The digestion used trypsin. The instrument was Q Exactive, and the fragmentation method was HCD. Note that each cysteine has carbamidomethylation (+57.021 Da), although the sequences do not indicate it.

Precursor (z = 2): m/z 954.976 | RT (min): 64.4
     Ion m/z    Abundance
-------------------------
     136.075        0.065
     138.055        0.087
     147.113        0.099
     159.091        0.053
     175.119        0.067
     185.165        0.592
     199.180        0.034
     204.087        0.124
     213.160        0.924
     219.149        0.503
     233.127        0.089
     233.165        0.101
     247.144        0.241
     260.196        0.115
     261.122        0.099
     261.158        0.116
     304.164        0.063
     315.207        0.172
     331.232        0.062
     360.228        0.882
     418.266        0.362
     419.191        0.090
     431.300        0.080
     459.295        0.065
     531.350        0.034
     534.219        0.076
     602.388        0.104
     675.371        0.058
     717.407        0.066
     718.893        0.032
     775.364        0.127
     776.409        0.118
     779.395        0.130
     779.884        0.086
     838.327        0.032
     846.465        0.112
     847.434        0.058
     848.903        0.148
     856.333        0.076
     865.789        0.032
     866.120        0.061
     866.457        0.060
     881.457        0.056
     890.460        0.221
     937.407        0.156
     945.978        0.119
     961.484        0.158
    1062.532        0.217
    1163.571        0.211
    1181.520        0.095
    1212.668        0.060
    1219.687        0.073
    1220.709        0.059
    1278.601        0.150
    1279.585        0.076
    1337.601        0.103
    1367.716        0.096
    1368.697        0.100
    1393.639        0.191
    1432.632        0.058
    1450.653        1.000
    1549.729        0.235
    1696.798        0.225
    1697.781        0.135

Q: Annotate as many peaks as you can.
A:
| m/z | ion |
|---|---|
| 147.113 | y1 |
| 260.196 | y2 |
| 331.232 | y3 |
| 418.266 | y4 |
| 531.350 | y5 |
| 602.388 | y6 |
| 717.407 | y7 |
| 846.465 | y8 |
| 961.484 | y9 |
| 1062.532 | y10 |
| 1163.571 | y11 |
| 1278.601 | y12 |
| 1393.639 | y13 |
| 1450.653 | y14 |
| 1549.729 | y15 |
| 775.364 | y15 2+ |
| 1696.798 | y16 |
| 848.903 | y16 2+ |
| 213.160 | b2 |
| 360.228 | b3 |
| 459.295 | b4 |
| 847.434 | b8 |
| 1432.632 | y14-H2O |
| 185.165 | a2 |
| 431.300 | a4 |
| 945.978 | precursor-H2O 2+ |
| 219.149 | int FV-CO |
| 233.165 | int IF-CO |
| 247.144 | int FV |
| 261.158 | int IF |
| 304.164 | int FVG |
| 419.191 | int FVGD |

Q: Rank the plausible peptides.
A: VIFVGDDTTDEDAISALK, firm, 99%